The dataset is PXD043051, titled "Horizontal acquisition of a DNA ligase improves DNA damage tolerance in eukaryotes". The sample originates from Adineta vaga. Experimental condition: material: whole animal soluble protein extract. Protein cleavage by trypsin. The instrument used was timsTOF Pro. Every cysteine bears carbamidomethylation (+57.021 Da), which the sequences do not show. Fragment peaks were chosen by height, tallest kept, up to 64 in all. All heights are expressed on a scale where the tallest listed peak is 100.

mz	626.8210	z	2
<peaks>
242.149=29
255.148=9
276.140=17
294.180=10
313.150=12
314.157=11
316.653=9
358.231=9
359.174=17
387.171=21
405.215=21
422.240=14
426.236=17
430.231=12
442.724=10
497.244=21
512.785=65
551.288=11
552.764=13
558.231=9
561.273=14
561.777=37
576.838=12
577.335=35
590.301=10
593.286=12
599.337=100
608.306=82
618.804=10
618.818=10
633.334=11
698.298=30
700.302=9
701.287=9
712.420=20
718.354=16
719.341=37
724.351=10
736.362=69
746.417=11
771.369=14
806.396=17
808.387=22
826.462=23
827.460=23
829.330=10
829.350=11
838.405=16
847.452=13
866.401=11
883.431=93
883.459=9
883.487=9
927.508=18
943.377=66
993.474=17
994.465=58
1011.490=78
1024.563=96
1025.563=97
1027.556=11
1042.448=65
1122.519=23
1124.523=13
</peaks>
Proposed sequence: LQQFQGE(me)NFK (prob. 20%); or LQQFQGENFK(me) (prob. 10%); or another sequence or form (prob. 70%)
Measured neutral mass: 1251.627 Da
Fragment matches under the best match:
  242.15 b2
  294.18 y2
  497.24 y8-H2O^2
  551.29 y4
  561.27 y9-H2O^2
  590.30 y5-H2O
  608.31 y5
  718.35 y6-H2O
  719.34 y6-NH3
  736.36 y6
  866.40 y7-NH3
  883.43 y7
  993.47 y8-H2O
  994.47 y8-NH3
  1011.49 y8
  1122.52 y9-NH3